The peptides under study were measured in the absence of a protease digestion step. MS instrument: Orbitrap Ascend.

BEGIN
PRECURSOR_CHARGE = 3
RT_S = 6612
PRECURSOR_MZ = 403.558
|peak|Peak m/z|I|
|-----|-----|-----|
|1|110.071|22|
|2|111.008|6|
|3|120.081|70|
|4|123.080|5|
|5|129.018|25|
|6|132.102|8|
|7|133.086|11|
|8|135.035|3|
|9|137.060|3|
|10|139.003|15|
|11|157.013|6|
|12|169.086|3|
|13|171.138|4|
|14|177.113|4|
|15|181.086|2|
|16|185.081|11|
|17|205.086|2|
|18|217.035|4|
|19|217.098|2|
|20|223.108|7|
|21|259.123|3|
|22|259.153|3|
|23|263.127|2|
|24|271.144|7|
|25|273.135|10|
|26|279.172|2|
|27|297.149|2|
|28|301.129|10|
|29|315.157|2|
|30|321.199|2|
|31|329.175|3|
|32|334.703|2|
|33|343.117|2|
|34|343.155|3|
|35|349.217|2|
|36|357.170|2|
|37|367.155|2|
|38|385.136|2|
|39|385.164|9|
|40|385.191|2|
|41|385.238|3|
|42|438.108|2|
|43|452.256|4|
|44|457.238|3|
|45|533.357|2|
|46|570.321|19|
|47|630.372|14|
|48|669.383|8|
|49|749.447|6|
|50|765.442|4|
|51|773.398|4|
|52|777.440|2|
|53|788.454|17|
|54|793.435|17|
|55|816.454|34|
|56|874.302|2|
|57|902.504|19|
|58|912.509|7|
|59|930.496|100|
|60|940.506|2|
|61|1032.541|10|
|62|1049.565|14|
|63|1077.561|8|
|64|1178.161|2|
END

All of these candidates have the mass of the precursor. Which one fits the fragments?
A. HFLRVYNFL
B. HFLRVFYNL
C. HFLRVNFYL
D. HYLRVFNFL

D, peptide HYLRVFNFL. Series b and y, matched ions: 5 for A, 2 for B, 2 for C and 8 for D.

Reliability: confident
Peak annotations: 930.496 is b7 | 120.081 is imm. F | 816.454 is b6 | 110.071 is imm. H | 570.321 is b4 | 902.504 is a7 | 788.454 is a6 | 1049.565 is a8 | 301.129 is b2 | 273.135 is a2 | 1077.561 is b8 | 669.383 is b5 | 132.102 is y1 | 457.238 is b7-NH3^2 | 279.172 is y2